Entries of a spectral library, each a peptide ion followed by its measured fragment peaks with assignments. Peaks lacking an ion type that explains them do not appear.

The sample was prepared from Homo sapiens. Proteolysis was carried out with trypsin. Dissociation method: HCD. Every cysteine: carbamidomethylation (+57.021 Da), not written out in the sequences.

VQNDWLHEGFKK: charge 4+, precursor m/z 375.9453
110.072 / 263 = imm(H)
120.081 / 190 = imm(F)
129.102 / 999 = y1-18
130.086 / 273 = y1-17
147.113 / 378 = y1
159.092 / 262 = imm(W)
228.135 / 55 = b2
251.151 / 88 = internal LH
364.198 / 50 = y6-18(2+)
373.203 / 268 = y6(2+)
429.746 / 209 = y7(2+)
462.234 / 54 = internal EGFK
479.298 / 63 = y4
522.785 / 50 = y8(2+)
580.298 / 62 = y9(2+)
608.341 / 127 = y5
745.400 / 115 = y6
Assignment confidence: 99%

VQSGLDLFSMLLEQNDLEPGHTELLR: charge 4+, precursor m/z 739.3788
175.118 / 61 = y1
211.107 / 47 = b2-17
228.134 / 118 = b2
243.133 / 75 = internal LE
343.161 / 44 = internal NDL
373.170 / 58 = internal SGLD
401.286 / 43 = y3
461.758 / 262 = y8(2+)
465.239 / 81 = y12(3+)
517.273 / 85 = y9-18(2+)
631.377 / 96 = y5
697.356 / 117 = y12(2+)
713.380 / 124 = b7
752.379 / 64 = y13-18(2+)
752.872 / 174 = y13-17(2+)
761.384 / 145 = y13(2+)
816.899 / 115 = y14-18(2+)
817.400 / 130 = y14-17(2+)
825.905 / 224 = y14(2+)
873.935 / 53 = y15-17(2+)
882.447 / 265 = y15(2+)
922.507 / 999 = y8
929.469 / 166 = b9-18
938.988 / 103 = y16(2+)
947.478 / 96 = b9
1048.030 / 48 = y18(2+)
1051.549 / 204 = y9
1060.511 / 72 = b10-18
1078.521 / 119 = b10
1164.633 / 88 = y10
1191.605 / 54 = b11
1279.660 / 56 = y11
1393.702 / 63 = y12
Assignment confidence: 99%

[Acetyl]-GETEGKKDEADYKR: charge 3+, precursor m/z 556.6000
102.055 / 463 = imm(E)
175.119 / 214 = y1
186.124 / 81 = internal GK
229.082 / 254 = b2
233.642 / 147 = y3(2+)
312.121 / 136 = b3-18
326.675 / 80 = y5(2+)
330.128 / 95 = b3
382.190 / 77 = y6-18(2+)
441.162 / 78 = b4-18
444.211 / 149 = b8(2+)
466.277 / 191 = y3
480.576 / 377 = y12(3+)
512.758 / 156 = y8(2+)
523.590 / 118 = y13(3+)
550.597 / 592 = prec-18(3+)
581.303 / 210 = y4
605.313 / 581 = y10(2+)
652.346 / 205 = y5
660.830 / 224 = y11-18(2+)
669.836 / 680 = y11(2+)
711.354 / 75 = y12-18(2+)
720.360 / 999 = y12(2+)
775.872 / 100 = y13-18(2+)
781.378 / 174 = y6
784.880 / 110 = y13(2+)
896.412 / 242 = y7
1024.507 / 134 = y8
Assignment confidence: 99%